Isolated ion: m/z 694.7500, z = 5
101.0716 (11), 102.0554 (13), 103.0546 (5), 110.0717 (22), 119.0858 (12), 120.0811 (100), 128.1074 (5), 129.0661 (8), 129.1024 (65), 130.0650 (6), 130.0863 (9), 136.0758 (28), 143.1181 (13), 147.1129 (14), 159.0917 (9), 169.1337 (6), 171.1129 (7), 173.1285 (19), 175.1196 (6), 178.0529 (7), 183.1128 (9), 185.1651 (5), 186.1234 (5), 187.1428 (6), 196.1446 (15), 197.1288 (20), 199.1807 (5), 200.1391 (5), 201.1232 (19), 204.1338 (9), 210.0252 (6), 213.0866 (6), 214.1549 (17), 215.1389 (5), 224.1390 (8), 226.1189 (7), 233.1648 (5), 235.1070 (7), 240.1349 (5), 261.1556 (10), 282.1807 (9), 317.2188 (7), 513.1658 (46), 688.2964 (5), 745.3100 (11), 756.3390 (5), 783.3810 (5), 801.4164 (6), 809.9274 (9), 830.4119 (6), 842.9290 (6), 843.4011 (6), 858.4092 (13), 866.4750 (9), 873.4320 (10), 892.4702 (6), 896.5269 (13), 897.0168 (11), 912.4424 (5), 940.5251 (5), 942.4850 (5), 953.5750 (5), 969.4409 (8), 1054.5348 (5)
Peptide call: QLPFRGDDGIFDDNFIEERKQGLEQFINK selected as M+1, about even, 60%
Measured neutral mass: 3468.714 Da (M+1 peak)
What each peak is: F immonium 120.0811 | y1-H2O+ 129.1024 | a2+ 214.1549 | y1+ 147.1129 | E immonium 102.0554 | a1+ 101.0716 | y2+ 261.1556 | y1-NH3+ 130.0863 | y13++ 809.9274 | y14++ 866.4750 | b9-NH3+ 969.4409 | b2-H2O+ 224.1390 | y13-NH3++ 801.4164 | y17++ 1054.5348

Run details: The biological material was derived from Homo sapiens. The digestion used trypsin. For these spectra the fragmentation method was HCD.